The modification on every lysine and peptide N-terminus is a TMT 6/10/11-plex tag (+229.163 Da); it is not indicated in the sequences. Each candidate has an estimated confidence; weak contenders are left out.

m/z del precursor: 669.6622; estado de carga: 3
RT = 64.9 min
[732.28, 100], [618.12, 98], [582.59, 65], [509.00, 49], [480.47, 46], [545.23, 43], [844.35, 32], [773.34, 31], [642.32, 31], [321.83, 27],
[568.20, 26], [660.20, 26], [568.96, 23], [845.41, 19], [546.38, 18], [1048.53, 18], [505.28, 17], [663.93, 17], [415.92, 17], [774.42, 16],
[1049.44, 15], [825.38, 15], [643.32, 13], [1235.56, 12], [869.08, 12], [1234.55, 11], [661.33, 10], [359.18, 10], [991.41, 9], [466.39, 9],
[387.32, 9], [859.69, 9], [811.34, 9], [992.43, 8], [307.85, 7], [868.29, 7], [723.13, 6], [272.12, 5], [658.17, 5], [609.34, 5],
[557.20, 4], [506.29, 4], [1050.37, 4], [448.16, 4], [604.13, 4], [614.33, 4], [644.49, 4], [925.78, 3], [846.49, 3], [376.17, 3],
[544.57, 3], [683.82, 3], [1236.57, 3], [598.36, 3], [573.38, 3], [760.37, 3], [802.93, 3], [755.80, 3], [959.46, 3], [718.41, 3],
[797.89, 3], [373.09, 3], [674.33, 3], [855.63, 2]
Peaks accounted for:
272.12	y2 +PR
359.18	y3 +S
545.23	y4 +W
660.20	y5 +D
844.35	y7 +AL
991.41	y8 +F
1048.53	y9 +G
448.16	b2 +FA
505.28	b3 +G
642.32	b4 +H
321.83	b4++
415.92	b6++ +MG
959.46	b7 +E
480.47	b7++
509.00	b8++ +G
582.59	b9++ +F
732.28	b12++ +ALD
825.38	b13++ +W
868.29	b14++ +S
573.38	b9-H2O++
614.33	a4
387.32	b5++ or y6++
618.12	y11++ or b10++
773.34	y6 or b5
1234.55	y11 or b10
663.93	precursor-H2O+++
506.29	b3 M+1
546.38	y4 M+1
643.32	b4 M+1
661.33	y5 M+1
845.41	y7 M+1
1049.44	y9 M+1
Best candidate: FAGHMGEGFALDWSPR
ID confidence: 99%
Mods: only the fixed ones
Calculated monoisotopic mass: 2005.9672 Da
Precursor error: -1.2 ppm
Explained intensity: 79%
Observed mass: 2005.965 Da
Peptide ends: one end was not made by the enzyme
Stretches of unproven order: F1-A2, M5-G6, A10-L11, P15-R16

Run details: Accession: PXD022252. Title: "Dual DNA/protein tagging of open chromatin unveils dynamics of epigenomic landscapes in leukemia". Organism: Homo sapiens. Sample conditions: material: nuclear lysate; extract: streptavidin enrichment of biotin-tagged chromatin proteins. Protein digestion was performed with trypsin. Acquisition: CID on LTQ Orbitrap. Fragment m/z values are accurate only to about 0.5.